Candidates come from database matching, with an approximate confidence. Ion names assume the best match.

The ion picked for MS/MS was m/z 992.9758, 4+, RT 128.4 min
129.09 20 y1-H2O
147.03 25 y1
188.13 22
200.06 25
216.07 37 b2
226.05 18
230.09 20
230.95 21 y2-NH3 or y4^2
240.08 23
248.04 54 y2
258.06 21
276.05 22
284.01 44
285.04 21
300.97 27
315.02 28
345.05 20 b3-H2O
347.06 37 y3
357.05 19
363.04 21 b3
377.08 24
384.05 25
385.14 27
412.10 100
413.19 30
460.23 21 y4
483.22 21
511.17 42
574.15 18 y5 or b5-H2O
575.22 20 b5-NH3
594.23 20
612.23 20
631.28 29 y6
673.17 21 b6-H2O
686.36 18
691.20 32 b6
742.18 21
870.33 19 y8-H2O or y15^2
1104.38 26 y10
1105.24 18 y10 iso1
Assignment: NTFTQVVQGNEFQNIPGEQVTEEQFTDEQGNIVTK [high, 90%]
Mods: none; Elemental formula: C171H262N46O63; Monoisotopic mass: 3967.8712 Da; Cleavages seen: 9 of 34; Source protein: Ankyrin-1 (ANK1, P16157); Precursor neutral mass: 3967.874 Da; Residues the ladder does not order: N1-T2, T4-V6, V7-F25, T26-Q29, G30-N31

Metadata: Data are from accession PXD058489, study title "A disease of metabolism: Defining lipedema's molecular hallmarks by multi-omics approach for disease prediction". Sample species: Homo sapiens. Conditions of this sample: run type: fraction series; material: subcutaneous adipose tissue; fraction: gel slice 1. Proteolysis was carried out with trypsin. Measurements were performed with Orbitrap Fusion Lumos as the instrument. Expect fragment mass errors of up to 0.5 m/z.